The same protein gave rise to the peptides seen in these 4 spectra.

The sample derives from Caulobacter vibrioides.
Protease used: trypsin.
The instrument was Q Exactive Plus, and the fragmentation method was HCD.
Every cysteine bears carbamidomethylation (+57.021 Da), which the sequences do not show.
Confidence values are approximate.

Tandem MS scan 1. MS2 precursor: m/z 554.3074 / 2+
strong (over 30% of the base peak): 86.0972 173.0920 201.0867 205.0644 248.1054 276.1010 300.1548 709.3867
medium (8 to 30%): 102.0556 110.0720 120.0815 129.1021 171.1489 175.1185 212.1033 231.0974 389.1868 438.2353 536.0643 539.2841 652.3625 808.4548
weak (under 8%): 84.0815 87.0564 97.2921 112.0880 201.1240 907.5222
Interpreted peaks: 84.0815 [K-17 immonium], 86.0972 [L/I immonium], 102.0556 [E immonium], 120.0815 [F immonium], 129.1021 [y1-18], 173.0920 [a2], 201.0867 [b2], 300.1548 [b3], 438.2353 [y4], 539.2841 [y5], 652.3625 [y6], 709.3867 [y7], 808.4548 [y8], 907.5222 [y9]
Best match: AEVVGLTSFGK
ID confidence: 0.99

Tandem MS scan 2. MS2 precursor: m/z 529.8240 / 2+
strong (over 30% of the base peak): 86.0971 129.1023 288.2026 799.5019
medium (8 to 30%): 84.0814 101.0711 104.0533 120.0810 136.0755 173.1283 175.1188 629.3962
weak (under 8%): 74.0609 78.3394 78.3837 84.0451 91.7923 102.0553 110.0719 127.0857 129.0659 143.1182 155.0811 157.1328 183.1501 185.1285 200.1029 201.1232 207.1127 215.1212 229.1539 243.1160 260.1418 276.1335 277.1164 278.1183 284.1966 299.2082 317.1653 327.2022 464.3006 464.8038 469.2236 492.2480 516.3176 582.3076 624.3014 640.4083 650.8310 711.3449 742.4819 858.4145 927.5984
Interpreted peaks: 84.0814 [K-17 immonium], 86.0971 [L/I immonium], 104.0533 [M immonium], 175.1188 [y1], 207.1127 [b4-17^2], 243.1160 [b2-17], 260.1418 [b2], 284.1966 [GLI internal], 288.2026 [y2], 299.2082 [KGL internal], 317.1653 [b3], 464.3006 [y8^2], 464.8038 [y8^2 M+1], 516.3176 [y4], 629.3962 [y5], 742.4819 [y6], 799.5019 [y7], 927.5984 [y8]
Best match: MKGLILDLR
ID confidence: 0.99

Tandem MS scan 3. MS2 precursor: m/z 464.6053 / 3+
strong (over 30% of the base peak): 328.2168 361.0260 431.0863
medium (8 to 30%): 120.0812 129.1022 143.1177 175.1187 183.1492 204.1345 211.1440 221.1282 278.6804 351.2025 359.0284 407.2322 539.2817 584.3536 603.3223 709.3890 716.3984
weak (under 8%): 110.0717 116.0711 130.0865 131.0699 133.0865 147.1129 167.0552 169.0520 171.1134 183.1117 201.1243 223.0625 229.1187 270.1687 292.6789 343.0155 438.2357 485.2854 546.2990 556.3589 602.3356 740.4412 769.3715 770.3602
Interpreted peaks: 120.0812 [F immonium], 129.1022 [y1-18], 130.0865 [y1-17], 147.1129 [y1], 204.1345 [y2], 292.6789 [b5^2], 351.2025 [y3], 438.2357 [y4], 485.2854 [b4], 539.2817 [y5], 556.3589 [a5], 584.3536 [b5], 709.3890 [y7], 740.4412 [b7]
Best match: KRAEVVGLTSFGK
ID confidence: 0.99

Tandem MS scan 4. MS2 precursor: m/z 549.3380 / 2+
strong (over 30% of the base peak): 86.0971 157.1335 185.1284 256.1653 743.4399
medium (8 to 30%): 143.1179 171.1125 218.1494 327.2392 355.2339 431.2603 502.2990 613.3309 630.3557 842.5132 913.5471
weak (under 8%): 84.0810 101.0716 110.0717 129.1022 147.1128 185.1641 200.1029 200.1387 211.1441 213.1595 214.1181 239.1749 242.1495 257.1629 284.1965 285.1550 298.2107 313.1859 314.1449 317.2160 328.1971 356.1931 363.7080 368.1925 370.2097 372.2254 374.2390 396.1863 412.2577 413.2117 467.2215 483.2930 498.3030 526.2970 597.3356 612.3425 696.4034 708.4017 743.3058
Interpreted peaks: 84.0810 [K-17 immonium], 86.0971 [L/I immonium], 101.0716 [Q immonium], 129.1022 [y1-18], 143.1179 [AV-28 internal], 147.1128 [y1], 157.1335 [a2], 171.1125 [AV internal], 185.1284 [b2], 185.1641 [VL-28 internal], 200.1029 [QA internal], 200.1387 [y2-18], 213.1595 [VL internal], 214.1181 [GGV internal], 218.1494 [y2], 242.1495 [LQ internal], 256.1653 [b3], 284.1965 [IAV internal], 285.1550 [AGGV internal], 313.1859 [LQA internal], 314.1449 [QAGG internal], 317.2160 [y3], 327.2392 [a4], 355.2339 [b4], 363.7080 [y8-17^2], 370.2097 [LQAG internal], 372.2254 [y8^2], 374.2390 [y4], 412.2577 [AVLQ internal], 431.2603 [y5], 502.2990 [y6], 613.3309 [y7-17], 630.3557 [y7], 743.4399 [y8], 842.5132 [y9], 913.5471 [y10]
Best match: AIAVLQAGGVAK
ID confidence: 0.99

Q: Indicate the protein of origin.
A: Carboxy-terminal processing protease (CCNA_03548, A0A0H3CF90).

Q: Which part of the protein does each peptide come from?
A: MKGLILDLR (226-234), KRAEVVGLTSFGK (307-319), AEVVGLTSFGK (309-319), AIAVLQAGGVAK (421-432).

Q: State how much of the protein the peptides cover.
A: 7%, that is 34 of 464 residues.